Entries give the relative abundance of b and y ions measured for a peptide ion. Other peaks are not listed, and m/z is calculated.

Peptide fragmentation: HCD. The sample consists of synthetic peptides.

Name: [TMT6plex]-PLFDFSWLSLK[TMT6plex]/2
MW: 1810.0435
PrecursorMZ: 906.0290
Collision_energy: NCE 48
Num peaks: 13
327.223 9 b1
376.276 39 y1
440.307 54 b2
489.360 12 y2
576.392 19 y3
587.375 20 b3
689.476 7 y4
702.402 100 b4
849.471 21 b5
875.555 3 y5
936.503 19 b6
962.587 1 y6
1122.582 2 b7

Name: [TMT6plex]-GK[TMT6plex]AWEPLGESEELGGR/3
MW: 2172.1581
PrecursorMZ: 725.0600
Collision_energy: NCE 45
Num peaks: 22
175.119 100 y1
232.140 14 y2
287.192 17 b1
289.162 26 y3
322.728 24 b2 2+
358.247 25 b3 2+
402.246 59 y4
451.287 36 b4 2+
515.808 43 b5 2+
531.289 33 y5
564.334 20 b6 2+
620.876 6 b7 2+
644.450 24 b2
649.387 8 b8 2+
660.331 7 y6
713.908 8 b9 2+
715.487 22 b3
901.566 11 b4
933.427 40 y9
1030.609 12 b5
1046.511 14 y10
1143.564 46 y11

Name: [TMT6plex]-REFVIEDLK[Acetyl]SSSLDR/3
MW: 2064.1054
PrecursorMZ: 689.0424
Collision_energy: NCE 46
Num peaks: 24
175.119 100 y1
193.639 12 b1 2+
258.161 31 b2 2+
290.146 8 y2
331.695 23 b3 2+
381.229 25 b4 2+
386.271 11 b1
403.230 6 y3
437.771 13 b5 2+
490.262 10 y4
502.292 18 b6 2+
515.314 10 b2
559.806 63 b7 2+
577.294 20 y5
616.348 3 b8 2+
662.382 22 b3
664.326 44 y6
761.451 23 b4
834.432 18 y7
874.535 5 b5
947.516 10 y8
1003.577 5 b6
1118.604 22 b7
1191.585 4 y10

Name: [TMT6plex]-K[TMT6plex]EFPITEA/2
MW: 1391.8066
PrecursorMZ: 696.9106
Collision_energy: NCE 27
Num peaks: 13
219.098 2 y2
320.145 10 y3
480.800 12 b4 2+
530.282 16 y5
537.342 72 b5 2+
587.428 4 b1
587.865 55 b6 2+
652.387 100 b7 2+
677.350 7 y6
716.471 10 b2
863.539 16 b3
1073.676 10 b5
1174.724 3 b6

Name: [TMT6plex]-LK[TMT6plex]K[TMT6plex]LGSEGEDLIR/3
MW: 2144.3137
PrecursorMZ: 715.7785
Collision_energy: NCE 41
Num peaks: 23
175.119 100 y1
288.203 10 y2
343.254 14 b1
401.287 95 y3
516.314 21 y4
529.389 12 b3 2+
585.931 10 b4 2+
614.441 5 b5 2+
657.957 4 b6 2+
700.512 9 b2
702.378 27 y6
722.479 10 b7 2+
723.412 4 y11 2+
750.990 5 b8 2+
815.511 12 b9 2+
831.421 4 y7
873.024 95 b10 2+
902.041 4 y12 2+
929.566 11 b11 2+
975.474 15 y9
986.108 12 b12 2+
1088.558 8 y10
1445.816 3 y11

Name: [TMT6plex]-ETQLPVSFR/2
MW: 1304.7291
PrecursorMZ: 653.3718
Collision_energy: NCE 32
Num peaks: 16
175.119 31 y1
322.187 4 y2
359.213 26 b1
409.219 6 y3
460.260 11 b2
508.288 1 y4
588.319 64 b3
605.341 32 y5
701.403 100 b4
718.425 15 y6
798.456 8 b5
846.483 15 y7
897.524 30 b6
947.531 49 y8
984.556 20 b7
1131.625 12 b8

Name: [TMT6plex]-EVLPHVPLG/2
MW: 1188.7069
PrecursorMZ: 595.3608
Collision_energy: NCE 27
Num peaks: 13
189.123 2 y2
286.176 100 y3
385.245 7 y4
403.242 79 b5 2+
452.776 51 b6 2+
458.281 2 b2
501.303 4 b7 2+
557.845 10 b8 2+
571.365 15 b3
619.356 1 y6
668.418 3 b4
805.477 17 b5
904.545 52 b6

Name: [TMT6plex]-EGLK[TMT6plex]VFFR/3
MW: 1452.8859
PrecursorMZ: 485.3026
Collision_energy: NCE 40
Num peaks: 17
175.119 79 y1
322.187 9 y2
359.213 18 b1
416.234 22 b2
443.792 100 b4 2+
463.295 4 y5 2+
469.256 12 y3
493.326 56 b5 2+
519.837 2 y6 2+
529.318 17 b3
548.347 25 y7 2+
566.860 26 b6 2+
568.324 10 y4
640.394 15 b7 2+
886.576 1 b4
925.582 1 y5
1095.688 4 y7

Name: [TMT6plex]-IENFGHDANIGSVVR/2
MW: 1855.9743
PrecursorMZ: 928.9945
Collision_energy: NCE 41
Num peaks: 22
175.119 64 y1
274.187 15 y2
343.254 47 b1
472.297 49 b2
517.309 14 y5
521.761 64 b7 2+
557.280 27 b8 2+
586.340 45 b3
614.301 36 b9 2+
630.393 9 y6
670.843 9 b10 2+
733.408 21 b4
744.436 14 y7
790.430 33 b5
815.473 100 y8
927.489 7 b6
930.500 18 y9
1042.516 18 b7
1067.559 6 y10
1124.581 16 y11
1271.649 10 y12
1385.692 7 y13

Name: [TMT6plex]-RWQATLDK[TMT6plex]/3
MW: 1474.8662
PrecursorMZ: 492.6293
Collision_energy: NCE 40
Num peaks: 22
193.639 13 b1 2+
246.155 5 y2 2+
286.679 8 b2 2+
350.708 18 b3 2+
376.276 100 y1
386.227 7 b4 2+
386.271 19 b1
436.751 18 b5 2+
491.303 80 y2
493.293 35 b6 2+
550.806 47 b7 2+
572.351 36 b2
604.387 42 y3
700.409 8 b3
705.434 26 y4
771.446 6 b4
776.472 14 y5
872.494 9 b5
904.530 3 y6
985.578 4 b6
1090.609 5 y7
1100.605 13 b7

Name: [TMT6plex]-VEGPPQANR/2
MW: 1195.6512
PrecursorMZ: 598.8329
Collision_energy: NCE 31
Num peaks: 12
175.119 61 y1
329.239 68 b1
360.199 7 y3
458.281 97 b2
515.303 65 b3
612.355 23 b4
682.363 38 y6
739.385 100 y7
837.467 43 b6
868.427 94 y8
908.504 30 b7
1022.547 38 b8

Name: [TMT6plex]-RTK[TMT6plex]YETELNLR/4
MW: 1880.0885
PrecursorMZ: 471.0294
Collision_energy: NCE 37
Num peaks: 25
175.119 94 y1
193.639 4 b1 2+
288.203 22 y2
336.552 4 b4 3+
379.566 36 b5 3+
386.271 4 b1
402.246 74 y3
456.263 100 b7 3+
487.319 8 b2
493.957 32 b8 3+
504.324 7 b4 2+
515.330 89 y4
531.972 57 b9 3+
568.845 12 b5 2+
569.666 27 b10 3+
619.369 11 b6 2+
644.373 51 y5
683.890 79 b7 2+
697.896 10 y9 2+
740.432 22 b8 2+
745.420 62 y6
748.420 12 y10 2+
797.454 35 b9 2+
874.463 18 y7
1037.526 11 y8